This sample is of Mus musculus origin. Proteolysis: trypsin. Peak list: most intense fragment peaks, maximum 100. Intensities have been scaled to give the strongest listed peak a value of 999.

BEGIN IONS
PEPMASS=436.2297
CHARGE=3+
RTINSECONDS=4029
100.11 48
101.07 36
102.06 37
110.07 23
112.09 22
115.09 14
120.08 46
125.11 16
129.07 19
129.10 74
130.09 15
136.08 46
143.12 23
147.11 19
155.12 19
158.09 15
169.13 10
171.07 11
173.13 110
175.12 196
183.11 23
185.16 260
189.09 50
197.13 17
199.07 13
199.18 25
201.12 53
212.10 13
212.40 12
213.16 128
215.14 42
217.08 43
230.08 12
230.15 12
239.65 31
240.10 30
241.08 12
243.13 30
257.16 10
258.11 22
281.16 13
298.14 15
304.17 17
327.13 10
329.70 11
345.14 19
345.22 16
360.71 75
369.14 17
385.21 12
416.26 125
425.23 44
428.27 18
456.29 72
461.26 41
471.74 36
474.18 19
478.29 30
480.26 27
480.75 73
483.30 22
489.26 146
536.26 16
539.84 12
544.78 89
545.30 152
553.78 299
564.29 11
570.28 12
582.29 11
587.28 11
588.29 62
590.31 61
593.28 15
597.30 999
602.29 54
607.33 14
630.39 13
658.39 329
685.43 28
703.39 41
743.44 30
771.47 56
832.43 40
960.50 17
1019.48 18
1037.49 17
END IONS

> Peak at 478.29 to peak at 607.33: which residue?
The two peaks differ by 129.04; this matches glutamate (E), residue mass 129.04.

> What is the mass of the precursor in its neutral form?
The expression (m/z − 1.00728) × 3 evaluates to 1305.667 Da.

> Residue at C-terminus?
Arginine, i.e. R.

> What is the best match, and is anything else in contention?
1. LSEQELEFRR (confident)

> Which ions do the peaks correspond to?
Imm-Q 101.07 | Imm-E 102.06 | Imm-R-NH3 112.09 | Imm-F 120.08 | y1-NH3 158.09 | a2 173.13 | y1 175.12 | b2-H2O 183.11 | internal SE-CO 189.09 | internal SE-H2O 199.07 | b2 201.12 | internal EL-CO 215.14 | internal SE 217.08 | y3^2+ 239.65 | internal EQ-H2O 240.10 | internal EL 243.13 | internal EQ 258.11 | y4^2+ 304.17 | internal SEQ-H2O 327.13 | internal SEQ 345.14 | y5^2+ 360.71 | y6^2+ 425.23 | y3-NH3 461.26 | internal SEQE 474.18 | y3 478.29 | y7-H2O^2+ 480.26 | y7-NH3^2+ 480.75 | y7^2+ 489.26 | y8-H2O^2+ 544.78 | y8^2+ 553.78 | y9-H2O^2+ 588.29 | y4-NH3 590.31 | y9^2+ 597.30 | y4 607.33 | y5-NH3 703.39 | y6-NH3 832.43 | y7-NH3 960.50